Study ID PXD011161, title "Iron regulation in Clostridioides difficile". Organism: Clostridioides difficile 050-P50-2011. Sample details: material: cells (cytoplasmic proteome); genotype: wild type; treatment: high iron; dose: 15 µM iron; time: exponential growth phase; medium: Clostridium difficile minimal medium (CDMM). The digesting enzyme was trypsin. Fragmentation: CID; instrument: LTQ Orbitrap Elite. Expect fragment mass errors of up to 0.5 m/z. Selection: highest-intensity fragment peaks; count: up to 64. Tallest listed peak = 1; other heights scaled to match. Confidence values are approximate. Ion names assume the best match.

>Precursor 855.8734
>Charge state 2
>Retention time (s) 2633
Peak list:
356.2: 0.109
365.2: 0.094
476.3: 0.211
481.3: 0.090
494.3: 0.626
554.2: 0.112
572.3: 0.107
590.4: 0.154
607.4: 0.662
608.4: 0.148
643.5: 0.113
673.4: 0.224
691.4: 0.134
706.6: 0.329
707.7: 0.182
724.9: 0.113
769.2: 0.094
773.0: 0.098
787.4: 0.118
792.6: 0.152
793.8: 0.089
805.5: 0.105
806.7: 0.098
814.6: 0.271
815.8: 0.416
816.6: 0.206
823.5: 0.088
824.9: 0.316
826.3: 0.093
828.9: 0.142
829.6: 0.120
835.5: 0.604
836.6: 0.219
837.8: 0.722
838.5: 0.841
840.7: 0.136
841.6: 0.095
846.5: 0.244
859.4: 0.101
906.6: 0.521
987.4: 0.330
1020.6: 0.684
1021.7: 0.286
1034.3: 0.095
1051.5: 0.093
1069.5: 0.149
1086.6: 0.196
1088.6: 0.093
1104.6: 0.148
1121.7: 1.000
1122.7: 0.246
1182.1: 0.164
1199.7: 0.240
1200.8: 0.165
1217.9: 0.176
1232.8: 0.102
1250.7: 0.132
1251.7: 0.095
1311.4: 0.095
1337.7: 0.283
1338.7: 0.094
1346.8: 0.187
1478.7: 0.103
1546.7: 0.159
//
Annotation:
mz,ion
365.2,y3
494.3,y4
607.4,y5
706.6,y6
835.5,y7
906.6,y8
1020.6,y9
1121.7,y10
1250.7,y11
1337.7,y12
691.4,b6
805.5,b7
1104.6,b10
1346.8,b12
476.3,y4-H2O
356.2,b3-H2O
572.3,b5-H2O
673.4,b6-H2O
787.4,b7-H2O
859.4,b8-NH3
987.4,b9-H2O
1199.7,b11-H2O
1546.7,b14-H2O
590.4,b5 or y5-NH3
608.4,y5 13C
707.7,y6 13C
836.6,y7 13C
1021.7,y9 13C
1122.7,y10 13C
1200.8,b11-H2O 13C
1251.7,y11 13C
1338.7,y12 13C
Best candidate: EDESETNAEVIEMSK (prob. 0.99)
Intensity explained: 60%; Neutral mass: 1709.732 Da; Residues whose order the peaks leave open: E1-E3, M13-K15